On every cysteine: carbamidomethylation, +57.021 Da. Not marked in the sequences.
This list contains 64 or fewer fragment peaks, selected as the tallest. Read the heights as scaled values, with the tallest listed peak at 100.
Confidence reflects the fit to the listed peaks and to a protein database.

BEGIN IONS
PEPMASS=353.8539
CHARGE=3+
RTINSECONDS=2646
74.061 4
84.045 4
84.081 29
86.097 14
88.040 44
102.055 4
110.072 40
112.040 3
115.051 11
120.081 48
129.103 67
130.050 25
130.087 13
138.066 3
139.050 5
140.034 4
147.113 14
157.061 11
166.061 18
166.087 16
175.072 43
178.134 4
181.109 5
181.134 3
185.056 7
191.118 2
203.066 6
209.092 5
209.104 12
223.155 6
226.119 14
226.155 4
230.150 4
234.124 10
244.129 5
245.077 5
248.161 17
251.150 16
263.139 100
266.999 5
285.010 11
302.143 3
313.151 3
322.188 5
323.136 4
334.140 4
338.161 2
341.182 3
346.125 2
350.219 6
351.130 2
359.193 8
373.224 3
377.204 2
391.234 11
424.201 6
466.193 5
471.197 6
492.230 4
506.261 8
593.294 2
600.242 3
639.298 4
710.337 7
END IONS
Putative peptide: VIHAFDETK 99%
Modifications: none | Calculated monoisotopic mass: 1058.5397 Da | Mass error: +0.2 ppm | Explained intensity: 47% | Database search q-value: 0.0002 | From protein: HTH-type transcriptional regulator MgrA (mgrA, P0C1S0) | Position in protein: 137-145 | Order taken from the database: V1-I2
Peak annotations: {"74.061": "y1^2+", "84.045": "immonium E-H2O", "84.081": "immonium K-NH3", "86.097": "immonium L/I", "88.040": "immonium D", "102.055": "immonium E", "110.072": "immonium H", "120.081": "immonium F", "129.103": "y1-H2O", "130.087": "y1-NH3", "147.113": "y1", "230.150": "y2-H2O", "248.161": "y2", "322.188": "internal IHA", "334.140": "internal AFD", "346.125": "internal DET", "350.219": "b3", "359.193": "y3-H2O", "377.204": "y3", "424.201": "y7^2+", "471.197": "internal HAFD", "492.230": "y4", "639.298": "y5", "710.337": "y6"}

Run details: The biological source of the sample is Staphylococcus aureus. Experimental condition: strain: SA191REV (sequence type 239); material: cells; medium: LB. Cleavage enzyme: trypsin. MS instrument: Q Exactive HF.